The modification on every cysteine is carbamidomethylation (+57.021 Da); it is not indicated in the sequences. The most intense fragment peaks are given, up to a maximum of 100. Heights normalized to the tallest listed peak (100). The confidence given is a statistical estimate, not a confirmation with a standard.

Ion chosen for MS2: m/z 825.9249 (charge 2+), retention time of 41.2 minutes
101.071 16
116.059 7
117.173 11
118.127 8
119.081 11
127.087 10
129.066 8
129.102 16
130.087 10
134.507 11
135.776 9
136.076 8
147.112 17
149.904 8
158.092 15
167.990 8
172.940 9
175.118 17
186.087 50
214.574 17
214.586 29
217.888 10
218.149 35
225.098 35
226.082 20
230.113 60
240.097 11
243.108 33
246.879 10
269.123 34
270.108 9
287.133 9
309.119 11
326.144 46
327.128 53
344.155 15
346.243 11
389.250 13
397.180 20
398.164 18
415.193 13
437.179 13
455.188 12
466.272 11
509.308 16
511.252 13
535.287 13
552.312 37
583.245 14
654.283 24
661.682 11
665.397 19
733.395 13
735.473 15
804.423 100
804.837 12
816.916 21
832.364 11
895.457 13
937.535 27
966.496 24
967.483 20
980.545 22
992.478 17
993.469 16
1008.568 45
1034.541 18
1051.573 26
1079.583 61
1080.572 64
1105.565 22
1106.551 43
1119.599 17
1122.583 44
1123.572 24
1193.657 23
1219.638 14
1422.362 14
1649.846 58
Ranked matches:
#1 QNTQQASDILYK[Carbamyl]AK | probable
Modified residues: carbamylation on K12
Formula: C70H115N21O25
Share of listed intensity explained: 34%
Cleavages seen: 9 of 13
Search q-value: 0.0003
Protein: Nebulin (Neb, A0A571BF58)
Position in protein: 1246-1259
Measured neutral mass: 1649.835 Da
Annotated peaks:
147.112 → y1
218.149 → y2
389.250 → y3
552.312 → y4
665.397 → y5
980.545 → y8
1051.573 → y9
243.108 → b2
344.155 → b3
129.102 → y1-H2O
130.087 → y1-NH3
535.287 → y4-NH3
1034.541 → y9-NH3
225.098 → b2-H2O
226.082 → b2-NH3
326.144 → b3-H2O
327.128 → b3-NH3
455.188 → b4-NH3
583.245 → b5-NH3
654.283 → b6-NH3
101.071 → a1
816.916 → prec-H2O++
269.123 → internal QAS-H2O
287.133 → internal QAS
415.193 → internal QQAS
136.076 → immonium Y

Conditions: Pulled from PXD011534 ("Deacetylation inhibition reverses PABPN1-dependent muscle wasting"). Sample origin: Mus musculus. The study asks how reduced PABPN1 levels cause muscle wasting by comparing proteome and acetylome of mouse muscles expressing shRNA against PABPN1 with control muscles. Acetylated peptides were enriched with anti-acetyl-lysine beads and analysed alongside total proteomes. Experimental condition: genotype: PABPN1 knockdown (shRNA); extract: acetyl-lysine peptide enrichment. For digestion, trypsin was used. Spectra from Q Exactive.